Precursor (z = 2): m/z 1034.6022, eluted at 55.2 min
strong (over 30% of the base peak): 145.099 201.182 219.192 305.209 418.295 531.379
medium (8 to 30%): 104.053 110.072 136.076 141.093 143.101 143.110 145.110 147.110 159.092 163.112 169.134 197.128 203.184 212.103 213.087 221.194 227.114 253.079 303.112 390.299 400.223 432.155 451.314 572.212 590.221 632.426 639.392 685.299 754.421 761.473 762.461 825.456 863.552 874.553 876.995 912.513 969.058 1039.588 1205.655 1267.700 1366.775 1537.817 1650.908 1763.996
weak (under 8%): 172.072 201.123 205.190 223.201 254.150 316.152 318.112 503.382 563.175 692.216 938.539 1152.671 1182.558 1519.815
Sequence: [iTRAQ8plex]-LITELSEDK[iTRAQ8plex]DAIL [99%]
Theoretical neutral mass: 2067.1925 Da; Share of listed intensity explained: 30%; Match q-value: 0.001; Specificity: one end was not made by the enzyme; Residues whose order the peaks leave open: S6-D8, K9-D10
Interpreted peaks: 390.299: a1; 418.295: b1; 503.382: a2; 531.379: b2; 632.426: b3; 761.473: b4; 863.552: y5; 874.553: b5; 876.995: b10++; 912.513: b11++; 969.058: b12++; 1205.655: b8; 1519.815: y11-H2O; 1537.817: y11; 1650.908: y12

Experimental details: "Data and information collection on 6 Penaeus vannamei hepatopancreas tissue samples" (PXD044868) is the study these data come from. Sample: Penaeus vannamei. Sample conditions: material: hepatopancreas; treatment: white spot syndrome virus infection; time: 12 h post infection. The enzyme used for digestion was trypsin. Spectra were acquired on Q Exactive HF.